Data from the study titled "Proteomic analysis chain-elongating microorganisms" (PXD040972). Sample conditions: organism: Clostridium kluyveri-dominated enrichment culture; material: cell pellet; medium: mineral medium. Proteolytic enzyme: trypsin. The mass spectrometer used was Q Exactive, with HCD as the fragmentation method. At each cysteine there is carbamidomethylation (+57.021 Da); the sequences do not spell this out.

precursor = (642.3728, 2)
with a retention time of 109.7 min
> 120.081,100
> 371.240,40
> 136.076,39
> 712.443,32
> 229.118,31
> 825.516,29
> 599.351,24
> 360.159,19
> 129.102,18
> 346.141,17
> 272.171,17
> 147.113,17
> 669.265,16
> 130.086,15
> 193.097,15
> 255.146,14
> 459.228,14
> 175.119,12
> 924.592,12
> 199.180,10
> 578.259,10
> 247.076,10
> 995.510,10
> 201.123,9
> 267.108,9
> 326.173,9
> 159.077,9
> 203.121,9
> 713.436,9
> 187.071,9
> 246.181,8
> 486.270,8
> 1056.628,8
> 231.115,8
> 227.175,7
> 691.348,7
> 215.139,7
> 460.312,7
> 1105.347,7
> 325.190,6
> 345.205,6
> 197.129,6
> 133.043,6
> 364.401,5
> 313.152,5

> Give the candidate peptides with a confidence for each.
IDMVLLIDVPR, 99%

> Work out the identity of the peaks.
y1 = 175.12 | y2 = 272.17 | y3 = 371.24 | y4 = 486.27 | y5 = 599.35 | y6 = 712.44 | y7 = 825.52 | y8 = 924.59 | b2 = 229.12 | b3 = 360.16 | b4 = 459.23 | y2-NH3 = 255.15 | a2 = 201.12 | internal DMV = 346.14

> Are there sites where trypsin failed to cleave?
None.

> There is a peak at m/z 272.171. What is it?
At m/z 272.171: y2, corresponding to the last 2 residues (PR), charge 1+.

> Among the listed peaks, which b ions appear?
b2, b3 and b4.